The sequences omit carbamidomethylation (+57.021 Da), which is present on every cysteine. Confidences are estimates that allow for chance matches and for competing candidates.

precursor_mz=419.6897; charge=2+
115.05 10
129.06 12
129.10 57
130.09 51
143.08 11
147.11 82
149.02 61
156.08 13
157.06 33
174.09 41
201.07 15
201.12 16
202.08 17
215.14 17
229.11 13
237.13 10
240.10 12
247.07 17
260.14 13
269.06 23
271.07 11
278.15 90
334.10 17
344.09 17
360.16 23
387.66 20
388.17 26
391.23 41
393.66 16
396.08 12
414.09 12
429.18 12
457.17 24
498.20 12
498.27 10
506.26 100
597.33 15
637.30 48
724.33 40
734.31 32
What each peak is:
| m/z | ion |
|---|---|
| 506.26 | y4 |
| 278.15 | y2 |
| 147.11 | y1 |
| 129.10 | y1-H2O |
| 130.09 | y1-NH3 |
| 637.30 | y5 |
| 391.23 | y3 |
| 174.09 | a2 |
| 724.33 | y6 |
| 360.16 | MDI internal |
| 202.08 | b2 |
| 334.10 | SMD internal |
| 247.07 | MD internal |
| 201.12 | DI-CO internal |
| 260.14 | y2-H2O |
| 229.11 | DI internal |
Best hit: NSMDIMK - confident
Elemental formula: C33H59N9O12S2; Calculated mass: 837.3725 Da; Intensity explained: 60%; Source protein: Spindle and kinetochore-associated protein 3 (SKA3, Q8IX90); Protein positions: 86-92; Taxon: Homo sapiens; Order not shown by the fragments: none

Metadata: Sample species: Homo sapiens. The protein sample was treated with trypsin for digestion. Dissociation method: HCD.